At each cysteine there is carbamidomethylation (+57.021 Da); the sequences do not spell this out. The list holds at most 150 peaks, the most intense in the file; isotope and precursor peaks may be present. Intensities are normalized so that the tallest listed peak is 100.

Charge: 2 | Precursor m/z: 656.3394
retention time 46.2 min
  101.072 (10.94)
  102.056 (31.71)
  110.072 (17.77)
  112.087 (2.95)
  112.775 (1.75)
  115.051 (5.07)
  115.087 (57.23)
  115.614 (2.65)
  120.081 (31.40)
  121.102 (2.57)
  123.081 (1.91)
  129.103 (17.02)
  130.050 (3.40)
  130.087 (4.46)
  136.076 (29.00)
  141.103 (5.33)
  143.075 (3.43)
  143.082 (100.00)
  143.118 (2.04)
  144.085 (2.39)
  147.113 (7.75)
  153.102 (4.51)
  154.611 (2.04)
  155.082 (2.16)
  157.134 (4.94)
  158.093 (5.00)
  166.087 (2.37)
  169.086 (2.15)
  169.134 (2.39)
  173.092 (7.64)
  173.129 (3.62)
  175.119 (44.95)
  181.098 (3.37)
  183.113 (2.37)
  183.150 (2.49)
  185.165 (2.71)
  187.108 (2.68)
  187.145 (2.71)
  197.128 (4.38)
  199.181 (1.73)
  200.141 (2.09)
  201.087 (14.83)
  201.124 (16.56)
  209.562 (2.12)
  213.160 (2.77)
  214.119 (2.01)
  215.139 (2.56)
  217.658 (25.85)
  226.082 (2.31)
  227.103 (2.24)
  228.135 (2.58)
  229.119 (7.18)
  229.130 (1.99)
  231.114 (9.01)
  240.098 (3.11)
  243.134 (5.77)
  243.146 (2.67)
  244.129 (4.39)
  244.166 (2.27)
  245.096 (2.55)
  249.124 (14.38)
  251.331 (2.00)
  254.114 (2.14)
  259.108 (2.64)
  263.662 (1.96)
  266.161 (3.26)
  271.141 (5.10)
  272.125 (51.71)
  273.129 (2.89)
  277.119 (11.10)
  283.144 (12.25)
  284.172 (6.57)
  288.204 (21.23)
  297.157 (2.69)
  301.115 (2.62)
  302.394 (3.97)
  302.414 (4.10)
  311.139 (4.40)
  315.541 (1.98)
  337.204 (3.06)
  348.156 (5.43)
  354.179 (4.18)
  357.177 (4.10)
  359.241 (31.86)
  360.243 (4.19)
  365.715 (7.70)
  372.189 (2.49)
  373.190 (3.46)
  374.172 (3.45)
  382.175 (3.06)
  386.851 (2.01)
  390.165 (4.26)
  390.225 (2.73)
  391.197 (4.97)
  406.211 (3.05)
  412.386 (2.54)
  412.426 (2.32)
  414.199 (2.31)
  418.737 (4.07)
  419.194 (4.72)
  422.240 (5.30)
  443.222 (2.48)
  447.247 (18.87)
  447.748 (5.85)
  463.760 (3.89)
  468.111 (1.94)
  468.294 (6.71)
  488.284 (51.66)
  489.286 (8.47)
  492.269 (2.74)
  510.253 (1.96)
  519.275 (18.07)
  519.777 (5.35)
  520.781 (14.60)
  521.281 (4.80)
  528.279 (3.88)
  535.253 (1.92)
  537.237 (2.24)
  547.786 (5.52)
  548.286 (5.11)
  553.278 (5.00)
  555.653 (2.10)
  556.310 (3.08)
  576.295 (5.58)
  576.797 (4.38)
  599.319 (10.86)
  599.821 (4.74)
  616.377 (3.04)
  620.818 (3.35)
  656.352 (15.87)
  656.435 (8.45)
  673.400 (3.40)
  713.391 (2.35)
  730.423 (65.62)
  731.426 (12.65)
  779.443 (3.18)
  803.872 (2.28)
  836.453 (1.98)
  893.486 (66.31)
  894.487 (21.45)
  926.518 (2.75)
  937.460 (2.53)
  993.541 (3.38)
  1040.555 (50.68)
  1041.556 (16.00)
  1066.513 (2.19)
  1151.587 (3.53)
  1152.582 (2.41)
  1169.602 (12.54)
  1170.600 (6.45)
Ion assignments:
y1: 175.119
y2: 288.204
y3: 359.241
y4: 488.284
y5: 730.423
y5²⁺: 365.715
y6: 893.486
y6²⁺: 447.247
y7: 1040.555
y7²⁺: 520.781
y8: 1169.602
y9²⁺: 620.818
b2: 143.082
b3: 272.125
b4: 419.194
y1-NH3: 158.093
y5-NH3: 713.391
y8-H2O: 1151.587
y8-H2O²⁺: 576.295
b3-H2O: 254.114
a2: 115.087
a3: 244.129
a4: 391.197
AE-CO internal: 173.092
AE internal: 201.087
EF-CO internal: 249.124
EF-H2O internal: 259.108
EF internal: 277.119
FY-CO internal: 283.144
FY internal: 311.139
AEF internal: 348.156
K(gg)E-H2O internal: 354.179
K(gg)E internal: 372.189
YK(gg) internal: 406.211
YK(gg)E internal: 535.253
FYK(gg) internal: 553.278
K(gg)EAL internal: 556.310
Imm-E: 102.056
Imm-R-NH3: 112.087
Imm-F: 120.081
Imm-Y: 136.076
b2+i: 144.085
b3+i: 273.129
y3+i: 360.243
y6²⁺+i: 447.748
y4+i: 489.286
y7²⁺+i: 521.281
y8-H2O²⁺+i: 576.797
y5+i: 731.426
y6+i: 894.487
y7+i: 1041.556
y8-H2O+i: 1152.582
y8+i: 1170.600
Match: AAEFYK(gg)EALR, probability 99%
Modified residues: a diglycine remnant of ubiquitin on K6; Monoisotopic mass: 1310.6619 Da; Backbone bonds with an ion: 9 of 9

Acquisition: The sample was sourced from Homo sapiens. Sample conditions: strain: U2OS; material: cells; treatment: MG132 (proteasome inhibitor); dose: 10 µM; time: 4 h; medium: DMEM with 10% fetal bovine serum; extract: diGly (K-ε-GG) antibody enrichment; fraction: pool P1. The digesting enzyme was trypsin. Instrument = Q Exactive; fragmentation = HCD.